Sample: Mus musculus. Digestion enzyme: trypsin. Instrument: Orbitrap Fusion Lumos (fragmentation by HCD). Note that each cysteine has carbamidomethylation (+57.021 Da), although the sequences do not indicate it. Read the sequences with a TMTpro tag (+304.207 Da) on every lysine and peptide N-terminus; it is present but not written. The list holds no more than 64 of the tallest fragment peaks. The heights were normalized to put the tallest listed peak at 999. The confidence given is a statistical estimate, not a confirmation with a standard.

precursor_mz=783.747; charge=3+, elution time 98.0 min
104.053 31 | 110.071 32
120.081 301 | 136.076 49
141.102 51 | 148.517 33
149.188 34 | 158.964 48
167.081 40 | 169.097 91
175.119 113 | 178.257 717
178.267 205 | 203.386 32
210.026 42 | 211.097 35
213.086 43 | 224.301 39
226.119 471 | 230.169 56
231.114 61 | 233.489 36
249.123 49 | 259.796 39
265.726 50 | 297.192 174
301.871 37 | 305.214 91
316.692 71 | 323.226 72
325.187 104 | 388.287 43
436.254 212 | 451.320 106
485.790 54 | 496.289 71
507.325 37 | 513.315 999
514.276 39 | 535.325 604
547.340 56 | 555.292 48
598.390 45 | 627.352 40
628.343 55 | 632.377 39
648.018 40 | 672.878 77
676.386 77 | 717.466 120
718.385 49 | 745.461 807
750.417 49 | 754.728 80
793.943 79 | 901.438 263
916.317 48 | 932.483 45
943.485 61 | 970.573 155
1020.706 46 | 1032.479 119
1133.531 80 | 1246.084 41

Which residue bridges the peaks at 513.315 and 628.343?
It works out to 115.028, which fits aspartate (D) (residue mass 115.027).

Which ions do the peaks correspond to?
175.119 [y1 +R], 513.315 [y4 +PQI], 628.343 [y5 +D], 901.438 [y8 +GTD], 1032.479 [y9 +M], 1133.531 [y10 +T], 436.254 [b1 +M], 535.325 [b2 +V], 632.377 [b3 +P], 745.461 [b4 +I], 970.573 [b7 +PAG], 496.289 [y4-NH3], 507.325 [a2], 717.466 [a4], 141.102 [internal PA-CO], 169.097 [internal PA], 213.086 [internal DP], 226.119 [internal PQ], 231.114 [internal FT-H2O], 249.123 [internal FT], 325.187 [internal PAGV], 104.053 [immonium M], 120.081 [immonium F], 305.214 [cleaved tag]

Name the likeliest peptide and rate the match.
  MVPIPAGVFTMGTDDPQIR 0.99

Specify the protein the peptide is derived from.
Formylglycine-generating enzyme (Sumf1, Q8R0F3), residues 89 to 107.

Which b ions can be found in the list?
b1, b2, b3, b4 and b7.